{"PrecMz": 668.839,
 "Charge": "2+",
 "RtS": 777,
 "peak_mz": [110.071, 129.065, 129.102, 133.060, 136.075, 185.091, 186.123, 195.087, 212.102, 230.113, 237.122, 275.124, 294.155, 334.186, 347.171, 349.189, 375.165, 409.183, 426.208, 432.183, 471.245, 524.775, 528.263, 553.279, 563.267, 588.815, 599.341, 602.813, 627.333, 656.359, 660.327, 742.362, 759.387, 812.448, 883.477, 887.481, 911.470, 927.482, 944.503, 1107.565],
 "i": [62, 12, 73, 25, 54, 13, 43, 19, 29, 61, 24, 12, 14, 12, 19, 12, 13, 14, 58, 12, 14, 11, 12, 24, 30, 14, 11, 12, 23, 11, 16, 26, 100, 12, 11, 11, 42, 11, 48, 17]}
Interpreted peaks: 110.071 (immonium H), 129.065 (b2), 133.060 (y1), 136.075 (immonium Y), 186.123 (internal GK), 195.087 (internal HG), 212.102 (b3-H2O), 230.113 (b3), 275.124 (internal HH), 294.155 (internal HGV), 334.186 (internal PVH), 375.165 (b4-H2O), 409.183 (y4-NH3), 426.208 (y4), 432.183 (b5-H2O), 471.245 (internal PVHH), 528.263 (internal PVHHG), 553.279 (b11^2), 563.267 (y5), 602.813 (b12^2), 627.333 (internal PVHHGV), 660.327 (parent-NH3^2), 742.362 (y7-NH3), 759.387 (y7), 883.477 (a9), 887.481 (y8), 911.470 (b9), 927.482 (y9-NH3), 944.503 (y9), 1107.565 (y10)
Call: GATYGKPVHHGVN [99%]
Modified residues: none
Monoisotopic mass: 1335.6684 Da
Matched intensity: 81%
Bond coverage: 9 of 12
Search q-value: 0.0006
Protein: Large ribosomal subunit protein eL15 (RPL15, P61313)
Organism: Homo sapiens
Termini: one end was not made by the enzyme

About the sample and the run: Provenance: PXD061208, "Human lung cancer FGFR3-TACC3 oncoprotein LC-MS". This sample is of Homo sapiens origin. Experimental condition: strain: A549; material: cell lysate immunoprecipitate; genotype: FGFR3 overexpression; extract: anti-FLAG immunoprecipitation. Protease used: trypsin. Acquisition details: instrument Orbitrap Exploris 480, fragmentation HCD.